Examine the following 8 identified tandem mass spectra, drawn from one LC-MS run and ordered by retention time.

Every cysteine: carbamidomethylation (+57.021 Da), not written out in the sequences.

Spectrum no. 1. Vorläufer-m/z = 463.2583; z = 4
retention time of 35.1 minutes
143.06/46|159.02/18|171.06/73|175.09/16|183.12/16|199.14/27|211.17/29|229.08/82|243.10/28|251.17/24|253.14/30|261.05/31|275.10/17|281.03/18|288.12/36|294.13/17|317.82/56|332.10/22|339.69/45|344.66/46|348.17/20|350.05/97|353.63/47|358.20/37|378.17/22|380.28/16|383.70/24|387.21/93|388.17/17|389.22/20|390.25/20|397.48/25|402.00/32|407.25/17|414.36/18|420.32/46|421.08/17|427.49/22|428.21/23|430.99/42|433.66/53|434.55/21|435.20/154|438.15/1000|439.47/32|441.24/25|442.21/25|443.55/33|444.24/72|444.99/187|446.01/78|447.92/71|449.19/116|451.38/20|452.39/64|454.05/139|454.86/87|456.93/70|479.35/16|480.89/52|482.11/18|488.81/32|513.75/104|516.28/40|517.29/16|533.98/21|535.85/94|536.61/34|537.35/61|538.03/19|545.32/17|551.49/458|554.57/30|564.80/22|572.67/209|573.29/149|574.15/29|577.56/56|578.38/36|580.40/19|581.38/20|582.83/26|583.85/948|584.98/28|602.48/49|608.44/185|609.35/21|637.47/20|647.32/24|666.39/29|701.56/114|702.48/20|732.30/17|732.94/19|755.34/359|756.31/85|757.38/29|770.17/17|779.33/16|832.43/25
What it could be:
* TPLHWAAIKGQMEVIR	almost certain, 99%
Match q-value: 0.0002
Interpreted peaks: 583.85 y15³⁺, 551.49 y14³⁺, 572.67 y10²⁺, 608.44 y11²⁺, 449.19 b4, 701.56 y12²⁺, 513.75 y13³⁺, 387.21 y3, 516.28 y4, 288.12 y2, 199.14 b2, 832.43 y7, 647.32 y5, 388.17 y3+i, 517.29 y4+i

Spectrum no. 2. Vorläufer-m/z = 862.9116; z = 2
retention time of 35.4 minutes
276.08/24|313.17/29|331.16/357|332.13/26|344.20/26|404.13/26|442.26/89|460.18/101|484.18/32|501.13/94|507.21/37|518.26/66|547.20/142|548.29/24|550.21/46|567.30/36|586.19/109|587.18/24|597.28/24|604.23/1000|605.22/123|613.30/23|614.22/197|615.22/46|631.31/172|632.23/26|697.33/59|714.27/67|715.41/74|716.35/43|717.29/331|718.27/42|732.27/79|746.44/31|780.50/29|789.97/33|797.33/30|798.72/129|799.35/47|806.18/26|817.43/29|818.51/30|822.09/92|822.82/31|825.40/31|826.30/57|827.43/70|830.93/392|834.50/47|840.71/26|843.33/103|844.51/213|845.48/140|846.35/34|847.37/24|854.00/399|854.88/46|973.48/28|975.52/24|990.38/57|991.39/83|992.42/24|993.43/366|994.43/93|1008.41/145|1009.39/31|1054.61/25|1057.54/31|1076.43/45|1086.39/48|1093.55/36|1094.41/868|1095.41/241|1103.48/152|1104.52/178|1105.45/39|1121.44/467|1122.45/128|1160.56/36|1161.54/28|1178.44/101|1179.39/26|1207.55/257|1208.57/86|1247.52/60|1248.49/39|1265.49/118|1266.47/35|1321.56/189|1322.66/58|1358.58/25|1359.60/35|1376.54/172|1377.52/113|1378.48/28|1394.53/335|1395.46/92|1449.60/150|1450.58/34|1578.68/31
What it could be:
* AGM[+15.9949]QNLTEFIGSEPSK	almost certain, 99%
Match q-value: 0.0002
Interpreted peaks: 604.23 y6, 1094.41 y10, 1121.44 b10, 854.00 p-H2O²⁺, 993.43 y9, 331.16 y3, 1394.53 b13, 717.29 y7, 1207.55 y11, 1095.41 y10+i, 614.22 b6-NH3, 1321.56 y12, 1104.52 b10-NH3, 1376.54 b13-H2O, 631.31 b6, 1103.48 b10-H2O, 1449.60 y13, 1008.41 b9, 547.20 y5, 798.72 y14²⁺, 1122.45 b10+i, 605.22 y6+i, 1265.49 b12, 586.19 y6-H2O, 843.33 b8-H2O, 460.18 y4, 1178.44 b11, 501.13 b5-NH3, 994.43 y9+i, 1395.46 b13+i, 1208.57 y11+i, 991.39 b9-NH3, 732.27 b7, 827.43 y15²⁺, 714.27 b7-H2O, 518.26 b5, 1247.52 b12-H2O, 1322.66 y12+i, 990.38 b9-H2O, 615.22 b6-NH3+i, 1076.43 y10-H2O, 718.27 y7+i, 1105.45 b10-NH3+i, 1160.56 b11-H2O, 1266.47 b12+i, 1450.58 y13+i, 1009.39 b9+i, 313.17 y3-H2O, 632.23 b6+i, 1179.39 b11+i, 404.13 b4, 276.08 b3, 548.29 y5+i, 992.42 b9-NH3+i, 613.30 b6-H2O

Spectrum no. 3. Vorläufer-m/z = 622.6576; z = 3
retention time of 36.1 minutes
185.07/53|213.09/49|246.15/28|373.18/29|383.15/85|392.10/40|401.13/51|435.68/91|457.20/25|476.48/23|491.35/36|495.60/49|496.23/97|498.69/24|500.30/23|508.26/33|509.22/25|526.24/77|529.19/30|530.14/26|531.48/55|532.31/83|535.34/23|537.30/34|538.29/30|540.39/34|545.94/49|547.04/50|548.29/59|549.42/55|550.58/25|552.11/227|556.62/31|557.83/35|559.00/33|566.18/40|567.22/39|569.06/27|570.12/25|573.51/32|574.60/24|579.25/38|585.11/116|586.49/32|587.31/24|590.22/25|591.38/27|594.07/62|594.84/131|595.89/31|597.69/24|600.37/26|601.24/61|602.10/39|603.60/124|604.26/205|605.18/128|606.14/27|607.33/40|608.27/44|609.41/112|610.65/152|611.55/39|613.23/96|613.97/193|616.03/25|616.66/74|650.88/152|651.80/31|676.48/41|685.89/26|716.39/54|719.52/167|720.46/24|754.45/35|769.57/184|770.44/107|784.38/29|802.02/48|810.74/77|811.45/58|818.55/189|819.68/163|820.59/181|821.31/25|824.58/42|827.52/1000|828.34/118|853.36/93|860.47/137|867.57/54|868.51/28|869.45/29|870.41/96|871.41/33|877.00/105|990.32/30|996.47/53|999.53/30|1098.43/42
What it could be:
* LVDTHGPFETCLLHVK	almost certain, 99%
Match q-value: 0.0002
Interpreted peaks: 827.52 y14²⁺, 552.11 y14³⁺, 818.55 y14-H2O²⁺, 769.57 y6, 719.52 y12²⁺, 650.88 y11²⁺, 860.47 b15²⁺, 585.11 y15³⁺, 609.41 y5, 770.44 y6+i, 877.00 y15²⁺, 496.23 y4, 870.41 y7, 853.36 y7-NH3, 435.68 y7²⁺, 383.15 y3, 996.47 b9, 213.09 b2, 566.18 b5, 871.41 y7+i, 999.53 y8, 246.15 y2

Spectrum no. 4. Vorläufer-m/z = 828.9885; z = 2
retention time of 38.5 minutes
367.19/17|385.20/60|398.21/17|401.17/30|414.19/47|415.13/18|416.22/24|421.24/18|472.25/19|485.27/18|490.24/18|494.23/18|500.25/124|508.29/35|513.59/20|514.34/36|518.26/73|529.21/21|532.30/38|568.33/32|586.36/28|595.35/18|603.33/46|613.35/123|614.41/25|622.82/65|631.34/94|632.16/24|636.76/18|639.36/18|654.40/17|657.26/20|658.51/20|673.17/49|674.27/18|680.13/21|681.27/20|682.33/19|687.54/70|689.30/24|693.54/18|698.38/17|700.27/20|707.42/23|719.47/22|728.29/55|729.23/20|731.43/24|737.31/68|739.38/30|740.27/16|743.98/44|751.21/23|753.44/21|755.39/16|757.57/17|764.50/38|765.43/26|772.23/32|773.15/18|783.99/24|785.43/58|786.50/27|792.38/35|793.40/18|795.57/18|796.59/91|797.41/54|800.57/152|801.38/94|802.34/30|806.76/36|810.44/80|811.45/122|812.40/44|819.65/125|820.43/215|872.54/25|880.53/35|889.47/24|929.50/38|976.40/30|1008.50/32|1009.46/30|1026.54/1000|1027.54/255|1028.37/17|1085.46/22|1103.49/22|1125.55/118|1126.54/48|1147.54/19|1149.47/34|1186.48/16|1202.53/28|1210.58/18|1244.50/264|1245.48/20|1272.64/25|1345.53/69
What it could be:
* LGITFVPGSPQLTAKK	almost certain, 99%
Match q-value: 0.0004
Interpreted peaks: 1026.54 y10, 1027.54 y10+i, 819.65 p-H2O²⁺, 613.35 b6-H2O, 1125.55 y11, 631.34 b6, 385.20 b4, 728.29 b7, 1126.54 y11+i, 603.33 a6, 532.30 b5, 929.50 y9, 514.34 b5-H2O, 1008.50 y10-H2O, 1272.64 y12, 614.41 b6-H2O+i, 632.16 b6+i, 729.23 b7+i

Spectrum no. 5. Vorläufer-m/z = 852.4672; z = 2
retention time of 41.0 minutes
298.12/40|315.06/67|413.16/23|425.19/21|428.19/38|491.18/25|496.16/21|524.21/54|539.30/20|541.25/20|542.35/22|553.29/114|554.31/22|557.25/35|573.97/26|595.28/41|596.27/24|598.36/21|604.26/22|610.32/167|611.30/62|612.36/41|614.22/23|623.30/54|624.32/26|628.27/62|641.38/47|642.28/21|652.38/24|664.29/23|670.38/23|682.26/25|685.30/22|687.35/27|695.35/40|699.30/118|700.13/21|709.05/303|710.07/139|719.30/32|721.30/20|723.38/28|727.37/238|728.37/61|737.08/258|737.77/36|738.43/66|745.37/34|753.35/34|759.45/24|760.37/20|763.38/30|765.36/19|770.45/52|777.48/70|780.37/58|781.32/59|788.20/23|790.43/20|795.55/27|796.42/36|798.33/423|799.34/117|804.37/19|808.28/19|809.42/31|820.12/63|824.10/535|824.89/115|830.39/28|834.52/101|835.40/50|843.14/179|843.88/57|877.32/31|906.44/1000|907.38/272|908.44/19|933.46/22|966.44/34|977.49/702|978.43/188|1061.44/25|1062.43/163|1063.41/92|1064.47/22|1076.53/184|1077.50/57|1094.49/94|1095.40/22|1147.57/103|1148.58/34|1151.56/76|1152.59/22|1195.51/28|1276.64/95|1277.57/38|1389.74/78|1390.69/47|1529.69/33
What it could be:
* WQIEAVAPAQGPPALR	almost certain, 99%
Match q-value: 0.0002
Interpreted peaks: 906.44 y9, 977.49 y10, 798.33 b7, 907.38 y9+i, 727.37 b6, 978.43 y10+i, 1076.53 y11, 610.32 y6, 699.30 a6, 799.34 b7+i, 553.29 y5, 1147.57 y12, 1276.64 y13, 1094.49 b10, 1389.74 y14, 1151.56 b11, 315.06 b2, 738.43 y7, 628.27 b5, 728.37 b6+i, 781.32 b7-NH3, 780.37 b7-H2O, 770.45 a7, 1390.69 y14+i, 695.35 y14²⁺, 298.12 b2-NH3, 428.19 b3, 1277.57 y13+i, 557.25 b4, 966.44 b9, 1148.58 y12+i, 1529.69 b15, 877.32 b8-H2O, 809.42 y8, 554.31 y5+i, 1095.40 b10+i, 1152.59 b11+i, 721.30 y7-NH3

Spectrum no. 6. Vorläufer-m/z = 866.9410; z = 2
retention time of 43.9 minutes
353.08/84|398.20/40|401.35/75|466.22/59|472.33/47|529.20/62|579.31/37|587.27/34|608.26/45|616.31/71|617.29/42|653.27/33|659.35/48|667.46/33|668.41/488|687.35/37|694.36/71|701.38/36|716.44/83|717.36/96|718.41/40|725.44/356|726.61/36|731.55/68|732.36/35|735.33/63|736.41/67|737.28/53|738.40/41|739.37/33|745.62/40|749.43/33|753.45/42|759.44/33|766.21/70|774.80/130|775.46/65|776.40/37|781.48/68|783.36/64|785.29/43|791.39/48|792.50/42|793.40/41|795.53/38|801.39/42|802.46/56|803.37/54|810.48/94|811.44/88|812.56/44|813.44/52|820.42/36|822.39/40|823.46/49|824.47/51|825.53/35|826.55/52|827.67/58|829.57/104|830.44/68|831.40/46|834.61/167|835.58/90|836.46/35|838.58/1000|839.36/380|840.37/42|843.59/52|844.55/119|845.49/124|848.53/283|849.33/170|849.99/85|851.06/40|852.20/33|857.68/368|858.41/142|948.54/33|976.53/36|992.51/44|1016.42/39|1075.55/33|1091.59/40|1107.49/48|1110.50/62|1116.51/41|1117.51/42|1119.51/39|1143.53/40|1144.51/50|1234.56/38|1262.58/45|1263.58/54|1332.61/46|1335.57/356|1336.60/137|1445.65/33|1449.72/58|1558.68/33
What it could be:
* AIVNPMDM[+15.9949]QTSGALLR	highly likely, 85%
* AIVNPM[+15.9949]DMQTSGALLR	less likely, 15%
The site of the modification is ambiguous.
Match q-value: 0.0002
Interpreted peaks under the best match: 668.41 y12²⁺, 857.68 p-H2O²⁺, 725.44 y13²⁺, 1335.57 y12, 1336.60 y12+i, 774.80 y14²⁺, 845.49 y8, 717.36 y7, 716.44 y13-H2O²⁺, 401.35 y3, 616.31 y6, 529.20 y5, 1449.72 y13, 1107.49 y10, 472.33 y4, 1332.61 b13, 608.26 b6-H2O, 992.51 y9, 1117.51 b10, 718.41 y7+i, 398.20 b4, 1016.42 b9, 1445.65 b14, 1558.68 b15

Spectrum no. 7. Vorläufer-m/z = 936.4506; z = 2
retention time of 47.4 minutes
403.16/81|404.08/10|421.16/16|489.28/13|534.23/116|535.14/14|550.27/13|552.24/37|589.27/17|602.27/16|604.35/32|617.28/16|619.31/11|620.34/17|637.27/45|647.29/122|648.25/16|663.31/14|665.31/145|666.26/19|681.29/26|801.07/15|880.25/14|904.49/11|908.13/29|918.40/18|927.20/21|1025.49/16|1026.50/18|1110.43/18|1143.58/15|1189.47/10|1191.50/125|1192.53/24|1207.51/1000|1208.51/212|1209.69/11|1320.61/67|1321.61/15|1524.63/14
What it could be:
* GMLSYIPPEM[+15.9949]FLESNK	highly likely, 90%
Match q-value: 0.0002
Interpreted peaks: 1207.51 y10, 1208.51 y10+i, 665.31 b6, 647.29 b6-H2O, 534.23 b5-H2O, 1320.61 y11, 637.27 a6, 552.24 b5, 604.35 y10²⁺, 908.13 y15²⁺, 666.26 b6+i, 648.25 b6-H2O+i, 1321.61 y11+i, 535.14 b5-H2O+i, 1524.63 b13

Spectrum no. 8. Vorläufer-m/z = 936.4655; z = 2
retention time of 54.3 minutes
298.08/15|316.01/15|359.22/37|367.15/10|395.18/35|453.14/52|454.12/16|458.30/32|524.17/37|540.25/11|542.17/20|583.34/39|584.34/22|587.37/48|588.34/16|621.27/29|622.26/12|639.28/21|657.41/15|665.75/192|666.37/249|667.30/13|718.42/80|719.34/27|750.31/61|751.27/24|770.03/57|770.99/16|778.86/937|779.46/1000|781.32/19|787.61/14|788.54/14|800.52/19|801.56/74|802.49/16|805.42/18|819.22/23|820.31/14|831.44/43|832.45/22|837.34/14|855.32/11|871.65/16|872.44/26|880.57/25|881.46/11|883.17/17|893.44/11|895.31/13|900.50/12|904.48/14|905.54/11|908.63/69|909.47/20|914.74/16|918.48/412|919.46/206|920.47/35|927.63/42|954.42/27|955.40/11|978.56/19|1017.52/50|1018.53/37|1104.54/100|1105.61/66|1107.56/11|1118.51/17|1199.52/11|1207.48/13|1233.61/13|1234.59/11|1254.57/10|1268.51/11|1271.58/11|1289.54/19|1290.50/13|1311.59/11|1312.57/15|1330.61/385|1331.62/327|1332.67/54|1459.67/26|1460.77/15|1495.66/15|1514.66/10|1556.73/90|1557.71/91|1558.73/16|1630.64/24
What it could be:
* EWPEPESVSLMEVLAR	almost certain, 99%
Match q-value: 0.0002
Interpreted peaks: 778.86 y14²⁺, 918.48 y8, 1330.61 y12, 1331.62 y12+i, 919.46 y8+i, 665.75 y12²⁺, 1104.54 y10, 1557.71 y14+i, 1556.73 y14, 718.42 y6, 1105.61 y10+i, 750.31 b6-H2O, 770.03 y14-H2O²⁺, 1017.52 y9, 587.37 y5, 831.44 y7, 927.63 p-H2O²⁺, 524.17 b4-H2O, 1018.53 y9+i, 359.22 y3, 395.18 b3-H2O, 458.30 y4, 621.27 b5-H2O, 954.42 b8, 719.34 y6+i, 872.44 y15²⁺, 1459.67 y13, 832.45 y7+i, 639.28 b5, 588.34 y5+i, 1460.77 y13+i, 622.26 b5-H2O+i, 955.40 b8+i

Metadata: Conditions of this sample: run type: standard; material: synthetic tryptic peptide pool. Measured on Orbitrap Fusion ETD (CID). Fragment m/z values are accurate only to about 0.5. The sample consists of synthetic peptides.